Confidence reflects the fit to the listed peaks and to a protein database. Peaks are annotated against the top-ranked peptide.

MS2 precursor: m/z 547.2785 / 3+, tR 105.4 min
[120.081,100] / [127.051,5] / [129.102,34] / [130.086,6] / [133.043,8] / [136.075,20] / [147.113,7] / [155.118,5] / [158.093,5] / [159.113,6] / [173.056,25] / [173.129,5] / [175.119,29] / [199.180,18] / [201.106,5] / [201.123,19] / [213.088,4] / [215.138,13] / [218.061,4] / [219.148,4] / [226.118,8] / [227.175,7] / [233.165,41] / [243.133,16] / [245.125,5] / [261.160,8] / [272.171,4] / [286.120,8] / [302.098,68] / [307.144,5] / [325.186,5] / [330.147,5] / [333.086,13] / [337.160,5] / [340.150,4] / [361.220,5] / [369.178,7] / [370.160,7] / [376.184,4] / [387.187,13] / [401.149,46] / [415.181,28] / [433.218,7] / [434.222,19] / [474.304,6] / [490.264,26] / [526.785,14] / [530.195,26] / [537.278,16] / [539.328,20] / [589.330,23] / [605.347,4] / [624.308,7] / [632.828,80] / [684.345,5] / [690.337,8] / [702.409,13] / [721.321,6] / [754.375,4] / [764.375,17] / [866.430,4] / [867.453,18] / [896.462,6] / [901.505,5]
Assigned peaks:
175.119  y1 +R
474.304  y4 +VIS
605.347  y5 +M
896.462  y7 +YQ
526.785  y8²⁺ +R
632.828  y10²⁺ +PD
690.337  y11²⁺ +D
261.160  b2 +IF
376.184  b3 +D
158.093  y1-NH3
245.125  y2-NH3
624.308  b10-H2O²⁺
233.165  a2
120.081  immonium F
136.075  immonium Y
Potential peptides:
1. IFDPDRYQMVISR (99%)
Formula: C73H114N20O21S | Calculated mass: 1638.8188 Da | Error: -3.1 ppm | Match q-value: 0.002 | Organism: Mus musculus | Residues the ladder does not order: I1-F2, P4-D5, Y7-Q8, V10-S12

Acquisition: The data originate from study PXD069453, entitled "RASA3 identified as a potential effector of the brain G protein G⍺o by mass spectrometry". Species sampled: Mus musculus. The sample: material: whole brain lysate immunoprecipitate; treatment: anti-Gαo IP, GTPγS; dose: 100 µM nucleotide; extract: gel plug in-gel tryptic digest. The digestion used trypsin. Instrument: Q Exactive Plus; fragmentation: HCD.